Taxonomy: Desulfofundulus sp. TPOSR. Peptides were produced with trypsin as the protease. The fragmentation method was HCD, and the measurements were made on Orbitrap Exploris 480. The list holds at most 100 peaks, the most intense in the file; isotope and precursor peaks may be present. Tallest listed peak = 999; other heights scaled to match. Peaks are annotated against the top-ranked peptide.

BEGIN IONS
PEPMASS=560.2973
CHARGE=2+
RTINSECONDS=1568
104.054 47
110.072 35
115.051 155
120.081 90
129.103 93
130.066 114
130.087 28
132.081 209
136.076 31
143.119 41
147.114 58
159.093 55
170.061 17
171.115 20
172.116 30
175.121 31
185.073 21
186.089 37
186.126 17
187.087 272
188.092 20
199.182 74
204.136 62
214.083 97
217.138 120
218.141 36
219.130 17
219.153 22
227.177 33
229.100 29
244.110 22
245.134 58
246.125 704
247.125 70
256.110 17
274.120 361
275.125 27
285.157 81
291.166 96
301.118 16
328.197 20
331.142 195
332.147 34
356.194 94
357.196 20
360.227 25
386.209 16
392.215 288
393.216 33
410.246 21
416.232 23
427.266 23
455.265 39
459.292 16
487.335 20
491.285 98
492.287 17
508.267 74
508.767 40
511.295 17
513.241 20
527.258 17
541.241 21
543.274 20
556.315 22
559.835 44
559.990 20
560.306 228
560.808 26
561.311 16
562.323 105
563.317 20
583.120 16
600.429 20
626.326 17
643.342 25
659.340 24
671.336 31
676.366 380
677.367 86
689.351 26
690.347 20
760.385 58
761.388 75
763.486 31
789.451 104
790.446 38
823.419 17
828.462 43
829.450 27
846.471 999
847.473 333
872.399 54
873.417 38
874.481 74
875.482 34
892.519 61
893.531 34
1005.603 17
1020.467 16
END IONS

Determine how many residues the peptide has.
It has 11 residues.

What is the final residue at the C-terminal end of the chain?
K, lysine.

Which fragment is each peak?
m/z 147.114: y1
m/z 204.136: y2
m/z 291.166: y3
m/z 392.215: y4
m/z 491.285: y5
m/z 562.323: y6
m/z 676.366: y7
m/z 789.451: y8
m/z 846.471: y9
m/z 274.120: b2
m/z 331.142: b3
m/z 129.103: y1-18
m/z 130.087: y1-17
m/z 186.126: y2-18
m/z 659.340: y7-17
m/z 828.462: y9-18
m/z 829.450: y9-17
m/z 508.267: y10-17^2
m/z 256.110: b2-18
m/z 541.241: b5-17
m/z 246.125: a2
m/z 143.119: int GI-28
m/z 171.115: int GI
m/z 186.089: int NA
m/z 244.110: int WG
m/z 285.157: int GIN
m/z 356.194: int GINA
m/z 357.196: int WGI
m/z 386.209: int NAVT
m/z 159.093: imm(W)
m/z 247.125: a2 isotope
m/z 275.125: b2 isotope
m/z 332.147: b3 isotope
m/z 393.216: y4 isotope
m/z 492.287: y5 isotope
m/z 508.767: y10-17^2 isotope
m/z 677.367: y7 isotope
m/z 847.473: y9 isotope

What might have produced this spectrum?
* SWGINAVTSGK, 0.99

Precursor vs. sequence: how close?
The calculated m/z is 560.2933, so the error is +7.2 ppm.

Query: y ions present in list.
y1, y2, y3, y4, y5, y6, y7, y8 and y9.

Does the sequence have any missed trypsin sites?
Zero.

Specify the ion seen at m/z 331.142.
Ion b3 is the peak at m/z 331.142: the first 3 residues (SWG), charge 1+.